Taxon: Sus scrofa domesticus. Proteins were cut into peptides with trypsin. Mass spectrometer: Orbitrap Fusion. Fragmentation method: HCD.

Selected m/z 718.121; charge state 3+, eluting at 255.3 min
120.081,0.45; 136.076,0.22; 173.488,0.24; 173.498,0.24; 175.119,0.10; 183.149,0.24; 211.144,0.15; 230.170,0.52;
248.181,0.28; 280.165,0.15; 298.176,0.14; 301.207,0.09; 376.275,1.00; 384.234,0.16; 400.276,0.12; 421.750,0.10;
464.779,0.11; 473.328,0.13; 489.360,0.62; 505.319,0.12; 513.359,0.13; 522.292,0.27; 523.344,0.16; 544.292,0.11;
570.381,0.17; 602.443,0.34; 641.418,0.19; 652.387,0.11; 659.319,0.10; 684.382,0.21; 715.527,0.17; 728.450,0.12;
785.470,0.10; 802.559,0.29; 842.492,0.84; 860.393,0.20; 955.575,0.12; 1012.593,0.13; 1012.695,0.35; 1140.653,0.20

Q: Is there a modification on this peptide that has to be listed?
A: Yes. Present: a TMT 6/10/11-plex tag on the N-terminus and a TMT 6/10/11-plex tag on K18.

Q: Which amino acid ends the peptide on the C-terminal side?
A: It is lysine (K).

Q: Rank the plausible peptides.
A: [TMT6plex]-AVLGASGGIGQPLSLLLK[TMT6plex]
How sure: confident

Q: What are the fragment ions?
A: y1 376.275, b8 842.492, y2 489.360, cleaved tag 230.170, y7 1012.695, y3 602.443, y5 802.559, internal-PL-CO 183.149, b11 1140.653, b5 641.418, b4 570.381, y4 715.527, internal-PLS-H2O 280.165, internal-PL 211.144, internal-PLS 298.176, b10 1012.593, b3 513.359, b6 728.450, b9 955.575, b2 400.276, b7 785.470, b1 301.207

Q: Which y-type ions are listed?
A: y1, y2, y3, y4, y5 and y7.